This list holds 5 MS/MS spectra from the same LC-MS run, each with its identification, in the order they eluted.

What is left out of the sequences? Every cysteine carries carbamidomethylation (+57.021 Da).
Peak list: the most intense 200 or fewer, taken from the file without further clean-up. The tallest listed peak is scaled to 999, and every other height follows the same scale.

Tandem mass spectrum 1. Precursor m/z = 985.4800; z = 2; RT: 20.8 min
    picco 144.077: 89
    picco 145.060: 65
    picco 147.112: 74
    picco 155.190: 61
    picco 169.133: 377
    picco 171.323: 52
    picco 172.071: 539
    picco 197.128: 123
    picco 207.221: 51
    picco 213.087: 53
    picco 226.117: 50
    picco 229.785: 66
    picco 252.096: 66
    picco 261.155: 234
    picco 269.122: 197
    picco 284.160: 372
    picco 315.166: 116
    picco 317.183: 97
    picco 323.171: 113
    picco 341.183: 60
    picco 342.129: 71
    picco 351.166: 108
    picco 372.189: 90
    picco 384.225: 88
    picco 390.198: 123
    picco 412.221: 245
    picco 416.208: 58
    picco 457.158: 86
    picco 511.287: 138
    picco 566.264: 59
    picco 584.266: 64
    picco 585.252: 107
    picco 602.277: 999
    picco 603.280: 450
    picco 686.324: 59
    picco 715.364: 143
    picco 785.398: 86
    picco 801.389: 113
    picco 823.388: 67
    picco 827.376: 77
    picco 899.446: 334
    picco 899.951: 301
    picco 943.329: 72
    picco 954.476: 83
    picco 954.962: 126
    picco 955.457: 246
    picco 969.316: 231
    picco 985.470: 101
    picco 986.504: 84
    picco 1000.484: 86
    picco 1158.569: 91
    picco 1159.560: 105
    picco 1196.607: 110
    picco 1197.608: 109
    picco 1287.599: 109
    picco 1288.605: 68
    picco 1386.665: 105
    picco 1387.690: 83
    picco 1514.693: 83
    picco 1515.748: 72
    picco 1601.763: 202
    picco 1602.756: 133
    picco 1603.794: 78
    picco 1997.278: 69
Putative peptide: [+43.0058]-QPVSGAVEGKEELPDENK selected as M+1 (confidence 0.90)
Modifications: carbamylation on the N-terminus; Elemental formula: C82H133N23O33; From protein: Caveolae-associated protein 2 (CAVIN2, O95810); Order not shown by the fragments: S4-A6, G9-E12, P14-D15
Ion assignments: 147.112: y1 | 261.155: y2 | 390.198: y3 | 602.277: y5 | 715.364: y6 | 1158.569: y10 | 1287.599: y11 | 1386.665: y12 | 1601.763: y15 | 801.389: y15 2+ | 899.446: y17 2+ | 172.071: b1 | 269.122: b2 | 372.189: y3-H2O | 584.266: y5-H2O | 585.252: y5-NH3 | 827.376: y7-NH3 | 252.096: b2-NH3 | 351.166: b3-NH3 | 566.264: b6-NH3 | 144.077: a1 | 145.060: internal SG | 169.133: internal PV-CO | 197.128: internal PV | 213.087: internal PD | 284.160: internal PVS | 315.166: internal EGK | 341.183: internal PVSG | 342.129: internal PDE | 412.221: internal PVSGA | 511.287: internal PVSGAV | 603.280: y5 iso1 | 899.951: y17 2+ iso1 | 1288.605: y11 iso1 | 1602.756: y15 iso1

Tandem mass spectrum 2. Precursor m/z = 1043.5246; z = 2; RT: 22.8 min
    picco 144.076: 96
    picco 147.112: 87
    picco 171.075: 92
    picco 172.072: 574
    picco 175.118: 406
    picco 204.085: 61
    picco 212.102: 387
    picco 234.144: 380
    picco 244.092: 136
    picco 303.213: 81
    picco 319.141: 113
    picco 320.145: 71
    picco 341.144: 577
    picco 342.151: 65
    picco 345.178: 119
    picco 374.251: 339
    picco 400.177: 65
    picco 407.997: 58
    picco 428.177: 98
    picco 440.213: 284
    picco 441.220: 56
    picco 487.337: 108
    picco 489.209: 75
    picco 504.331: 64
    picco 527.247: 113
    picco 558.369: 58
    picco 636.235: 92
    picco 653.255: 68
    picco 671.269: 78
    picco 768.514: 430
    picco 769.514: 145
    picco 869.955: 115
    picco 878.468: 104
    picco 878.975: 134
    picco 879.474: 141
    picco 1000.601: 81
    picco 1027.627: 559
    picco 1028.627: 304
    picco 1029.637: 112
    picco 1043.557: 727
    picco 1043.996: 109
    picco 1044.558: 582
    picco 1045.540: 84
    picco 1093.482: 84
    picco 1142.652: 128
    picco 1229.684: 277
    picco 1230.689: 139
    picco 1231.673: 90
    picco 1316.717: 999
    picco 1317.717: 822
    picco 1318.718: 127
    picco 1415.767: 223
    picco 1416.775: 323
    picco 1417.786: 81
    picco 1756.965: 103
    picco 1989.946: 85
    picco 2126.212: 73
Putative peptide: N[+0.9840]GASPNEVSSDGTTPLAIAKR (confidence 0.99)
Modifications: deamidation on N1; Elemental formula: C86H144N26O34; Precursor error: +0.4 ppm; From protein: Ankyrin-1 (ANK1, P16157); Order not shown by the fragments: N1-A3, N6-E7, G12-T14, P15-L16
Ion assignments: 175.118: y1 | 303.213: y2 | 374.251: y3 | 487.337: y4 | 558.369: y5 | 768.514: y7 | 1027.627: y10 | 1142.652: y11 | 1229.684: y12 | 1316.717: y13 | 1415.767: y14 | 878.468: y17 2+ | 244.092: b3 | 428.177: b5 | 671.269: b7 | 869.955: y17-NH3 2+ | 653.255: b7-H2O | 212.102: internal PN | 341.144: internal PNE | 440.213: internal PNEV | 527.247: internal PNEVS | 769.514: y7 iso1 | 878.975: y17 2+ iso1 | 879.474: y17 2+ iso2 | 1028.627: y10 iso1 | 1029.637: y10 iso2 | 1230.689: y12 iso1 | 1317.717: y13 iso1 | 1318.718: y13 iso2 | 1416.775: y14 iso1 | 1417.786: y14 iso2

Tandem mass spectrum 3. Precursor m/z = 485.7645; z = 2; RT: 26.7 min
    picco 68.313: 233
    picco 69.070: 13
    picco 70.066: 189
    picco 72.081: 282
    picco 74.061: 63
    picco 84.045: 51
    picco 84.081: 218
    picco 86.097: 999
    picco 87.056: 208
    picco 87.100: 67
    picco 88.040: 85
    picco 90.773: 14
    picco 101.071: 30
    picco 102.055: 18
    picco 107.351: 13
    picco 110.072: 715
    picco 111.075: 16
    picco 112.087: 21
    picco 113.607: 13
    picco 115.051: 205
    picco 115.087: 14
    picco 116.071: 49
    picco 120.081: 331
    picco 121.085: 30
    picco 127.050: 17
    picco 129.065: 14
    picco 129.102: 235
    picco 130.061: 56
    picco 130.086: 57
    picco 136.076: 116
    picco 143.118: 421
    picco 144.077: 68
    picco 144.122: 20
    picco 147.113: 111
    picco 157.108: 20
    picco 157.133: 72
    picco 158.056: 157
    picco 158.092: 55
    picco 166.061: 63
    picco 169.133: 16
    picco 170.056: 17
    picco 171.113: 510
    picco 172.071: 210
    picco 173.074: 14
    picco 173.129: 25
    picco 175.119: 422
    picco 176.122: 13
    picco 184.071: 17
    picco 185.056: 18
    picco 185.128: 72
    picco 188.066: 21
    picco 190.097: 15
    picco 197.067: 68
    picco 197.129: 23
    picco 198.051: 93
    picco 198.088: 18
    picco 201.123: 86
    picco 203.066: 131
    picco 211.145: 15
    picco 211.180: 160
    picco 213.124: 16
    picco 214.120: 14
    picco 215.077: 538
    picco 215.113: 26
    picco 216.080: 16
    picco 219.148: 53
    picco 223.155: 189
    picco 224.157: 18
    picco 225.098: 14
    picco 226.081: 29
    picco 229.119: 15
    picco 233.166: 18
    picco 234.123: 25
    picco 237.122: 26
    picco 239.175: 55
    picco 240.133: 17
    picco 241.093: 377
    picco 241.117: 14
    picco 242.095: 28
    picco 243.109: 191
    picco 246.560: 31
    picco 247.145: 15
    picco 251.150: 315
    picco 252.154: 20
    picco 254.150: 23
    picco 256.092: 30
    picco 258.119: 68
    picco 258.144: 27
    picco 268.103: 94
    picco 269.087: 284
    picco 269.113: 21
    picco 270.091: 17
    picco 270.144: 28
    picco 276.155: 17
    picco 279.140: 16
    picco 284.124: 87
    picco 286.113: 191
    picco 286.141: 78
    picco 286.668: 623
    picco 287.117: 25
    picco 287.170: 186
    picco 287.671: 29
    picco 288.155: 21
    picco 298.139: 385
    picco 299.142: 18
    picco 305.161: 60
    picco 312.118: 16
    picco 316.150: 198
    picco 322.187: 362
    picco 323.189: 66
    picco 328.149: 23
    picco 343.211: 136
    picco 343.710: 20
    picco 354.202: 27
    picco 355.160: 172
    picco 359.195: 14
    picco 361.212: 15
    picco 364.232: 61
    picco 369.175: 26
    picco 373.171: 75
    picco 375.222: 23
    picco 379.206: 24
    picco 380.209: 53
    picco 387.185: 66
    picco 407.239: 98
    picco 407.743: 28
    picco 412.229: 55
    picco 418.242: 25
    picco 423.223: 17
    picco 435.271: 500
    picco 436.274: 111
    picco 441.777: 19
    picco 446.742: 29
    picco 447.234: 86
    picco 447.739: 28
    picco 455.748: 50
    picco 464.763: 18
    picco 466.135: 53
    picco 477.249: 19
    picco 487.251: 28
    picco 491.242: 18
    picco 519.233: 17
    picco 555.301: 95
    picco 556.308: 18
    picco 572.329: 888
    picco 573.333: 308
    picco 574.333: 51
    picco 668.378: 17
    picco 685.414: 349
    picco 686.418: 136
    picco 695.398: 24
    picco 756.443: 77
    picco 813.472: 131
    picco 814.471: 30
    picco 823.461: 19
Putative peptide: [+43.0058]-NGAIHIFR (confidence 0.99)
Modifications: carbamylation on the N-terminus; Elemental formula: C43H67N15O11; Precursor error: -0.0 ppm; From protein: Periostin (POSTN, Q15063); Order not shown by the fragments: none
Ion assignments: 175.119: y1 | 322.187: y2 | 435.271: y3 | 572.329: y4 | 286.668: y4 2+ | 685.414: y5 | 343.211: y5 2+ | 756.443: y6 | 813.472: y7 | 407.239: y7 2+ | 158.056: b1 | 215.077: b2 | 286.113: b3 | 157.108: y1-H2O | 158.092: y1-NH3 | 305.161: y2-NH3 | 418.242: y3-NH3 | 555.301: y4-NH3 | 197.067: b2-H2O | 198.051: b2-NH3 | 268.103: b3-H2O | 269.087: b3-NH3 | 519.233: b5-NH3 | 130.061: a1 | 258.119: a3 | 477.249: precursor-NH3 2+ | 101.071: internal GA-CO | 129.065: internal GA | 157.133: internal AI-CO | 185.128: internal AI | 223.155: internal IH-CO | 251.150: internal IH | 364.232: internal IHI | 379.206: internal GAIH | 86.097: L/I immonium | 87.056: N immonium | 110.072: H immonium | 112.087: R-NH3 immonium | 120.081: F immonium | 87.100: L/I immonium iso1 | 111.075: H immonium iso1 | 121.085: F immonium iso1 | 176.122: y1 iso1 | 216.080: b2 iso1 | 224.157: internal IH-CO iso1 | 252.154: internal IH iso1 | 270.091: b3-NH3 iso1 | 287.117: b3 iso1 | 287.170: y4 2+ iso1 | 287.671: y4 2+ iso2 | 323.189: y2 iso1 | 343.710: y5 2+ iso1 | 407.743: y7 2+ iso1 | 436.274: y3 iso1 | 556.308: y4-NH3 iso1 | 573.333: y4 iso1 | 574.333: y4 iso2 | 686.418: y5 iso1 | 814.471: y7 iso1

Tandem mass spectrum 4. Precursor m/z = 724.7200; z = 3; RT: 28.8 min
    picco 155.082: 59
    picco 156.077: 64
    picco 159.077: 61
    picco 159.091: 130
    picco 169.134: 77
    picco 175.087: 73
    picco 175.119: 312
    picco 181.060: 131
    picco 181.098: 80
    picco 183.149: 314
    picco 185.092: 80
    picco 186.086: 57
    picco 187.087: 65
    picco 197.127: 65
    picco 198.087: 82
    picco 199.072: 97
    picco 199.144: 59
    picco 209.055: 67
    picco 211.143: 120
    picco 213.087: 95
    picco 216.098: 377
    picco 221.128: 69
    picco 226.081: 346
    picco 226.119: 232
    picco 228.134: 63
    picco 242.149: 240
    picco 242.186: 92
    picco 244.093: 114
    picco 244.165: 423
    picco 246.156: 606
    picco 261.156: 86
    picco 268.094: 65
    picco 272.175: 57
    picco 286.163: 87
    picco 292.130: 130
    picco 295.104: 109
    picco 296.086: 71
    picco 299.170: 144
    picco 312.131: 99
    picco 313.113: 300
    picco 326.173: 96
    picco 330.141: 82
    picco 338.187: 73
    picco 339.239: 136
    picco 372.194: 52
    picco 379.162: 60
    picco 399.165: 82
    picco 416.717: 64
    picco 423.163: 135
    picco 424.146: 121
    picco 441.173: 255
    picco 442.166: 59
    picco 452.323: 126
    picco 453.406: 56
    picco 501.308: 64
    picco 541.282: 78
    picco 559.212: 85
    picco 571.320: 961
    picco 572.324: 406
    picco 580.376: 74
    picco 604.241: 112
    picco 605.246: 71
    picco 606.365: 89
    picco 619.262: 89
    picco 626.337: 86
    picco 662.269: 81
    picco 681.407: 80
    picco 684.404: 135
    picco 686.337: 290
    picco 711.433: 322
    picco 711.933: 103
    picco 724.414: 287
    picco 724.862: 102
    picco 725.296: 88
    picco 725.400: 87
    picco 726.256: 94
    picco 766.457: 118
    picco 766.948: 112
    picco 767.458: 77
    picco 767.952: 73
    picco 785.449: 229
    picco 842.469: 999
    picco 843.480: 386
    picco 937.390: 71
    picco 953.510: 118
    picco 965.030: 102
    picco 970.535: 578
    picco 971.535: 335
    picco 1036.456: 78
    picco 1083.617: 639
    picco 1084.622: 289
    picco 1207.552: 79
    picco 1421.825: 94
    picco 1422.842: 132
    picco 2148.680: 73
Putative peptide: ENSQYQPIKLQGTLPVEAR selected as M+1 (confidence 0.90)
Modifications: none; Elemental formula: C95H155N27O31; From protein: Complement C5 (C5, P01031); Order not shown by the fragments: E1-N2, S3-Q6, P7-I8, P15-E17
Ion assignments: 175.119: y1 | 246.156: y2 | 571.320: y5 | 286.163: y5 2+ | 684.404: y6 | 785.449: y7 | 842.469: y8 | 970.535: y9 | 1083.617: y10 | 606.365: y11 2+ | 711.433: y13 2+ | 244.093: b2 | 953.510: y9-NH3 | 766.457: y14-H2O 2+ | 766.948: y14-NH3 2+ | 226.081: b2-H2O | 313.113: b3-H2O | 441.173: b4-H2O | 604.241: b5-H2O | 216.098: a2 | 159.077: internal GT | 169.134: internal PV-CO | 183.149: internal PI-CO | 186.086: internal QG | 197.127: internal PV | 211.143: internal PI | 226.119: internal QP | 242.149: internal LQ | 242.186: internal IK | 292.130: internal QY | 299.170: internal LQG | 312.131: internal NSQ-H2O | 326.173: internal PVE | 330.141: internal NSQ | 339.239: internal PIK | 379.162: internal SQY | 452.323: internal PIKL | 572.324: y5 iso1 | 605.246: b5-H2O iso1 | 711.933: y13 2+ iso1 | 971.535: y9 iso1 | 1084.622: y10 iso1

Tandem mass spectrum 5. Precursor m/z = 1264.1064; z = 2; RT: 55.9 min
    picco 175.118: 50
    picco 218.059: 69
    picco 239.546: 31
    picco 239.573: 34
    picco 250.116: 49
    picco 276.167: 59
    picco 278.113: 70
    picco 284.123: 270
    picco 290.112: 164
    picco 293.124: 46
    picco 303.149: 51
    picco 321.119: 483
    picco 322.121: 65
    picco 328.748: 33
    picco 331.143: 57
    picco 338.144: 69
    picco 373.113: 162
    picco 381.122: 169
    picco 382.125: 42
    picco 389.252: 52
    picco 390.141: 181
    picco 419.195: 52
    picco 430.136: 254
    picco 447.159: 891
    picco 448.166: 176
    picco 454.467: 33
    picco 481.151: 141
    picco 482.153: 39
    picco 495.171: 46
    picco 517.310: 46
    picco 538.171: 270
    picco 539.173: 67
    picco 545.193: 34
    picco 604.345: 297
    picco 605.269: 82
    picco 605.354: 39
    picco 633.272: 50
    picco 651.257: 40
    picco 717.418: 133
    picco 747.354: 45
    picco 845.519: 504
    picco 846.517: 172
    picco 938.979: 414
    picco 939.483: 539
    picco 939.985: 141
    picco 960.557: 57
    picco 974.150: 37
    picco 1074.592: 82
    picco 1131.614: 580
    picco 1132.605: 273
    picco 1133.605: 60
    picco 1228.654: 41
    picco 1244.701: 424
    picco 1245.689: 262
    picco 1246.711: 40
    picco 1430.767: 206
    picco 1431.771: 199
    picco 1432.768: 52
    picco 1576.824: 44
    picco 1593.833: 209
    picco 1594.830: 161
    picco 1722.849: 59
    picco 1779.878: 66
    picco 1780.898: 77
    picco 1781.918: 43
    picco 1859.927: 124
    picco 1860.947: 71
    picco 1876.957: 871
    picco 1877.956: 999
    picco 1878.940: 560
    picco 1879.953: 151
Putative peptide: [+43.0058]-NYCGLPGEYWLGNDKISQLTR (confidence 0.99)
Modifications: carbamylation on the N-terminus; Elemental formula: C111H167N31O35S; Precursor error: +0.8 ppm; From protein: Fibrinogen beta chain (FGB, P02675); Order not shown by the fragments: N1-Y2, G7-E8
Ion assignments: 175.118: y1 | 276.167: y2 | 389.252: y3 | 517.310: y4 | 604.345: y5 | 717.418: y6 | 845.519: y7 | 960.557: y8 | 1074.592: y9 | 1131.614: y10 | 1244.701: y11 | 1430.767: y12 | 1593.833: y13 | 1779.878: y15 | 1876.957: y16 | 938.979: y16 2+ | 321.119: b2 | 481.151: b3 | 538.171: b4 | 651.257: b5 | 1576.824: y13-NH3 | 1859.927: y16-NH3 | 293.124: a2 | 218.059: internal CG | 284.123: internal PGE | 331.143: internal CGL | 381.122: internal YCG | 322.121: b2 iso1 | 382.125: internal YCG iso1 | 482.153: b3 iso1 | 539.173: b4 iso1 | 605.354: y5 iso1 | 846.517: y7 iso1 | 939.483: y16 2+ iso1 | 939.985: y16 2+ iso2 | 1431.771: y12 iso1 | 1432.768: y12 iso2 | 1594.830: y13 iso1 | 1877.956: y16 iso1

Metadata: Species sampled: Homo sapiens. Sample conditions: material: lung tissue; clinical group: adjacent non-tumor lung; method: label-free LC-MS/MS, Q Exactive, basic reversed-phase fractionation; fraction: bRPLC fraction 08. Protein digestion was performed with trypsin. Tandem mass spectra were obtained by HCD.